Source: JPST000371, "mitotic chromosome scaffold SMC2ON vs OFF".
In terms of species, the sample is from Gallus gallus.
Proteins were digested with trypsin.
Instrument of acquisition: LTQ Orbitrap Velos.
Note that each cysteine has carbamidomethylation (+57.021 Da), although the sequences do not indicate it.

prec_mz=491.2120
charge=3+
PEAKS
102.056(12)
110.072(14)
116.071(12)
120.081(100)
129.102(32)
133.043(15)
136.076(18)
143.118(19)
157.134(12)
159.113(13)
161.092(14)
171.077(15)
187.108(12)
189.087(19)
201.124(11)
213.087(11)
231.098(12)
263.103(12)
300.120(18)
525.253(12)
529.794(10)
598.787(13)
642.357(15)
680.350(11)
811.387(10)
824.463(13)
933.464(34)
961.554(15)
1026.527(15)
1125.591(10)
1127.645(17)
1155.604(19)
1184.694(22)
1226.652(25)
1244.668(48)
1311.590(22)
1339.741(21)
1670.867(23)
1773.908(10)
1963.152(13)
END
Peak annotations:
mz,ion
680.35,y5
811.39,y6
525.25,y8^2
598.79,y9^2
1311.59,y10
133.04,a1
110.07,H immonium
120.08,F immonium
136.08,Y immonium
ID: CDFTHMSQYFK[Label:13C(6)15N(2)], probability 70%; alternatively something else, probability 30%
Observed mass: 1470.614 Da